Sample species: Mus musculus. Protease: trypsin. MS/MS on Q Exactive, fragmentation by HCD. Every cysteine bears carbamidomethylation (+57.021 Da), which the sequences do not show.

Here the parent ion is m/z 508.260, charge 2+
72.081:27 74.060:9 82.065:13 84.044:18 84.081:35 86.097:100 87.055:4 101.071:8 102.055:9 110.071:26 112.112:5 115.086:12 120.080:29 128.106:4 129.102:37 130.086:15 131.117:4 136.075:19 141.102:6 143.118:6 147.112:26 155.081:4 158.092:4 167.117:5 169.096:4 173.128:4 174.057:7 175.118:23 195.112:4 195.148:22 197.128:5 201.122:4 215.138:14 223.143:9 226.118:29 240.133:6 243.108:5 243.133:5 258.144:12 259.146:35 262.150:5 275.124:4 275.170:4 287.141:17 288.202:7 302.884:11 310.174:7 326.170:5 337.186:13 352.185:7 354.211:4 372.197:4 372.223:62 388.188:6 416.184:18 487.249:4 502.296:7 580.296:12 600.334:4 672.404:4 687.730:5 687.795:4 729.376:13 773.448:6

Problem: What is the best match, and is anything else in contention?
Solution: {"[+26.0157]-M[+15.9949]LEIDPQK": 0.90}

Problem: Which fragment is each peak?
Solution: 84.044 -> imm E-H2O, 84.081 -> imm K-NH3, 86.097 -> imm L/I, 101.071 -> imm Q, 102.055 -> imm E, 129.102 -> y(1)-H2O+, 130.086 -> y(1)-NH3+, 147.112 -> y(1)+, 174.057 -> b(1)+, 223.143 -> b(2)-CH4SO+, 258.144 -> y(2)-NH3+, 259.146 -> a(2)+, 275.170 -> y(2)+, 287.141 -> b(2)+, 326.170 -> internal IDP, 352.185 -> b(3)-CH4SO+, 354.211 -> y(3)-H2O+, 372.223 -> y(3)+, 388.188 -> a(3)+, 416.184 -> b(3)+, 487.249 -> y(4)+, 580.296 -> b(5)-CH4SO+, 600.334 -> y(5)+, 729.376 -> y(6)+

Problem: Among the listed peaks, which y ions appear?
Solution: y1, y2, y3, y4, y5 and y6.

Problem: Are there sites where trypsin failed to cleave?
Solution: No missed cleavages.

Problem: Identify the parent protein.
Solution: Acetyl-CoA acetyltransferase, mitochondrial (Acat1, Q8QZT1), residues 363 to 370.

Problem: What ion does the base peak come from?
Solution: m/z 86.097 = imm L/I; the immonium ion of leucine or isoleucine.